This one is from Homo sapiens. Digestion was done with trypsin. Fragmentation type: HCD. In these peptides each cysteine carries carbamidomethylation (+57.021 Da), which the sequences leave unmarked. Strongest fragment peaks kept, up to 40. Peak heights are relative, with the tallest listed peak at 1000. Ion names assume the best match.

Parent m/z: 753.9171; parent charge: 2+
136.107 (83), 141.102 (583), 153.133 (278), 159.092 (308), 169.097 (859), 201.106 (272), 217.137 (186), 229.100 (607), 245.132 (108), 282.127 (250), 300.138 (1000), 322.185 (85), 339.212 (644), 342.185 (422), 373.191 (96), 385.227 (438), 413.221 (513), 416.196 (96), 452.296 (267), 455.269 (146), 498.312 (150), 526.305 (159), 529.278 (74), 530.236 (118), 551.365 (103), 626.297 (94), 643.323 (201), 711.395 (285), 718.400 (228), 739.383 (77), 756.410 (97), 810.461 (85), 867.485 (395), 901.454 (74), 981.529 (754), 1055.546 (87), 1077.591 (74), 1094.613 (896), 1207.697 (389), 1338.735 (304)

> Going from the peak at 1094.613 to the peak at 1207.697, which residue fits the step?
Gap 113.084: leucine or isoleucine (L/I), residue mass 113.084.

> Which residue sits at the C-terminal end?
It is lysine (K).

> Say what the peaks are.
y1 +K[+6.0201]: 153.133
y2 +W: 339.212
y3 +I: 452.296
y4 +V: 551.365
y5 +C: 711.395
y6 +V: 810.461
y7 +G: 867.485
y8 +N: 981.529
y9 +L: 1094.613
y10 +I: 1207.697
y11 +M: 1338.735
y12++ +P: 718.400
b2 +AP: 169.097
b3 +M: 300.138
b4 +I: 413.221
b5 +L: 526.305
b10: 1055.546
y1-NH3: 136.107
y2-NH3: 322.185
y9-NH3: 1077.591
b3-H2O: 282.127
a2: 141.102
a4: 385.227
a5: 498.312
internal-PM-CO: 201.106
internal-MI-CO: 217.137
internal-PM: 229.100
internal-MI: 245.132
internal-PMI: 342.185
internal-CVI: 373.191
internal-GVCV: 416.196
internal-PMIL: 455.269
imm. W: 159.092

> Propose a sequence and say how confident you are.
APMILNGVCVIWK[+6.0201] (prob. 99%)

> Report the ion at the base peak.
The m/z 300.138 peak is b3, meaning the first 3 residues (APM), charge 1+.

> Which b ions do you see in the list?
b2, b3, b4, b5 and b10.

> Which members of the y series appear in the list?
y1, y2, y3, y4, y5, y6, y7, y8, y9, y10, y11 and y12.